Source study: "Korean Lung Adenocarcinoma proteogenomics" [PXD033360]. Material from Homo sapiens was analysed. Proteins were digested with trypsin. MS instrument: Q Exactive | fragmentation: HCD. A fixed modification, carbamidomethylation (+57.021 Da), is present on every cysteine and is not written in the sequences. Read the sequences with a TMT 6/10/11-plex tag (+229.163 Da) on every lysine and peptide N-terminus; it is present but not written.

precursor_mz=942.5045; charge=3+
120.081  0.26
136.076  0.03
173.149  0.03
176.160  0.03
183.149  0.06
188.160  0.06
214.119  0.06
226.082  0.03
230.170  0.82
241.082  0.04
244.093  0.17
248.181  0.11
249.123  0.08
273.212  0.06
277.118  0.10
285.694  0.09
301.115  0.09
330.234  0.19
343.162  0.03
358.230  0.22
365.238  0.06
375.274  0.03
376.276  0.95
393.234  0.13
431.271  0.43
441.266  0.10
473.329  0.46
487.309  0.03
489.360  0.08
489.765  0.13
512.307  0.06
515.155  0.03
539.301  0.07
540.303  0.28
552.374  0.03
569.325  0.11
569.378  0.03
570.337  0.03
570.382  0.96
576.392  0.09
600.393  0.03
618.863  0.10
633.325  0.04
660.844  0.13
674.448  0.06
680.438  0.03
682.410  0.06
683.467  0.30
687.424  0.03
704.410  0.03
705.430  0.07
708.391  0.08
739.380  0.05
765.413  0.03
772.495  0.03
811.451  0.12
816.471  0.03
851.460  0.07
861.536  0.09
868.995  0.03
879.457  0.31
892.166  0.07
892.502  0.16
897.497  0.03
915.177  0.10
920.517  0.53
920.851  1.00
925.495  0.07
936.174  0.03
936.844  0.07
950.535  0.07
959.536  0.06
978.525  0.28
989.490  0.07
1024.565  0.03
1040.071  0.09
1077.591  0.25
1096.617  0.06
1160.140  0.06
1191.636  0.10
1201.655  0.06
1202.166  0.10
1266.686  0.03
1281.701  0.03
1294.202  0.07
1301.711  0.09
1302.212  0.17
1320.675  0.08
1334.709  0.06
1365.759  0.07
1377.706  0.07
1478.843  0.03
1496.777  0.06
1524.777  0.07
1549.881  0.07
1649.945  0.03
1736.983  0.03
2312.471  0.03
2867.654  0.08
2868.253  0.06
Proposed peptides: {"YFPAGNVVNEGFFEENVLPPK": "99%"}
Modified residues: only the fixed ones | Formula: C128[13C]8H199N27[15N]2O36 | Precursor error: +2.7 ppm | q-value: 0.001 | From protein: Golgi-associated plant pathogenesis-related protein 1 (GLIPR2, Q9H4G4) | Protein's organism: Homo sapiens | Neutral mass: 2824.492 Da | Residues whose order the peaks leave open: P3-A4, F13-V17
Assigned peaks: 376.276: y1, 473.329: y2, 570.382: y3, 285.694: y3 2+, 683.467: y4, 393.234: b1, 540.303: b2, 708.391: b4, 765.413: b5, 879.457: b6, 978.525: b7, 1077.591: b8, 1191.636: b9, 1320.675: b10, 1377.706: b11, 1524.777: b12, 552.374: y3-H2O, 569.325: y8-NH3 2+, 365.238: a1, 512.307: a2, 851.460: a6, 950.535: a7, 1496.777: a12, 301.115: internal NEG, 343.162: internal VNE, 120.081: imm. F, 136.076: imm. Y, 230.170: cleaved tag